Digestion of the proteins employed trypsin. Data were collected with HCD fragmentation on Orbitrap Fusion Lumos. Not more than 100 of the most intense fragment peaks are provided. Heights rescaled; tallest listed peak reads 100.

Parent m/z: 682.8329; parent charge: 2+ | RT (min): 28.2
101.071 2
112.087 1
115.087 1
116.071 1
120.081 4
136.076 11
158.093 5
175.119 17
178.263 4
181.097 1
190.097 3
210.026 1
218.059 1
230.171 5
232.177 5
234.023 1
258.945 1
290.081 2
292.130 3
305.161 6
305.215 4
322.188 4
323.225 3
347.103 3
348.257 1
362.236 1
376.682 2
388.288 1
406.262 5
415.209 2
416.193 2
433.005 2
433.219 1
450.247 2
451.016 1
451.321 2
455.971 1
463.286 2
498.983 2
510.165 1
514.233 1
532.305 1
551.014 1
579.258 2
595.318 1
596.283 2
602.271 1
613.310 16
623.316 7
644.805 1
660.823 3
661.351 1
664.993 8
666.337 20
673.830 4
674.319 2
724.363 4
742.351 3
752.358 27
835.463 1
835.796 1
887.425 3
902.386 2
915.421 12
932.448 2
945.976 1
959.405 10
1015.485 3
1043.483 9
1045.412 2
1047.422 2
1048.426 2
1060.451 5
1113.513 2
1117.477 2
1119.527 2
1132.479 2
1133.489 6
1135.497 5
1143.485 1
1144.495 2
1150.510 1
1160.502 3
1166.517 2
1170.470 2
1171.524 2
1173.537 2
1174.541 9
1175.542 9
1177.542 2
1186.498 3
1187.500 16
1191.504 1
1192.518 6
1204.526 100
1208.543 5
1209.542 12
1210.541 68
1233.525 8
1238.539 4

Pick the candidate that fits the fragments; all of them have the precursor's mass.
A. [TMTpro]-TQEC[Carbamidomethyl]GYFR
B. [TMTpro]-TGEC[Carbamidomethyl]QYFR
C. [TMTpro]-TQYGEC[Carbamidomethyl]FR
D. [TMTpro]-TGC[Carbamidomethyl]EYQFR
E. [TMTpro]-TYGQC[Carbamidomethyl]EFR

D

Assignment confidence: 0.99
Marked peaks: 752.358 b4+, 175.119 y1+, 613.310 y4+, 915.421 b5+, 136.076 imm. Y, 959.405 y7+, 1043.483 b6+, 623.316 b3+, 305.161 y2-NH3+, 158.093 y1-NH3+, 406.262 b1+, 724.363 a4+, 322.188 y2+, 305.215 intact tag, 120.081 imm. F, 673.830 precursor-H2O++, 887.425 a5+, 347.103 int(GC[Carbamidomethyl]E), 742.351 y5+, 1015.485 a6+, 463.286 b2+, 450.247 y3+, 902.386 y6+, 674.319 precursor-NH3++, 101.071 imm. Q, 596.283 y4-NH3+, 510.165 int(GC[Carbamidomethyl]EY), 433.219 y3-NH3+, 112.087 imm. R-NH3, 595.318 a3+